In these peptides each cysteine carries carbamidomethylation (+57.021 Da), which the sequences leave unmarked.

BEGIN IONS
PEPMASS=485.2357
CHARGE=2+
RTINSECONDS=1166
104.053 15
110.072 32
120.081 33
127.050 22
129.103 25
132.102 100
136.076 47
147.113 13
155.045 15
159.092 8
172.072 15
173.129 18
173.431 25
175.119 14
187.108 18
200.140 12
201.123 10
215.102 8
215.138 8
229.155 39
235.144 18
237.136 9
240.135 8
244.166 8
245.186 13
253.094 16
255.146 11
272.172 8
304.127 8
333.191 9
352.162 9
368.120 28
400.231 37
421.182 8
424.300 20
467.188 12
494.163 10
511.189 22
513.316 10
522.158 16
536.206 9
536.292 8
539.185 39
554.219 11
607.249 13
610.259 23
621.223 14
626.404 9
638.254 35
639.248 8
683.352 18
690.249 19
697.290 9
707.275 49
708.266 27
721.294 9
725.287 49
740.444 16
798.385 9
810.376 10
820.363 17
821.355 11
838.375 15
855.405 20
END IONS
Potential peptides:
- GNDDHVSLI [70%]
- GNDDHVSII [30%]
Mass alone cannot separate the I and L versions.
Measured neutral mass: 968.457 Da
Annotation (top candidate): y1 at 132.10, y2 at 245.19, b2 at 172.07, b5 at 539.19, b6 at 638.25, b7 at 725.29, b8 at 838.38, b2-NH3 at 155.05, b5-NH3 at 522.16, b6-NH3 at 621.22, b7-H2O at 707.28, b7-NH3 at 708.27, b8-H2O at 820.36, a5 at 511.19, a6 at 610.26, a7 at 697.29, a8 at 810.38, DHV internal at 352.16, DDH internal at 368.12, DDHV internal at 467.19, H immonium at 110.07

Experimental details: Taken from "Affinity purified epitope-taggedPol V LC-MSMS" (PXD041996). Organism: Arabidopsis thaliana. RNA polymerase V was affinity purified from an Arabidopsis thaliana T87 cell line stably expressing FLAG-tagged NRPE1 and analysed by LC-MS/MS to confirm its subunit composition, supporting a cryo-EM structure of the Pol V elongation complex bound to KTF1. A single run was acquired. Sample details: strain: T87 cell line; material: cultured cells; genotype: stably expressing 3xFLAG-10xHis-NRPE1 and GFP; extract: anti-FLAG affinity purified Pol V complex; medium: JPL3 medium. Digest: trypsin. The peptide ions were fragmented by HCD; the mass spectrometer was Q Exactive.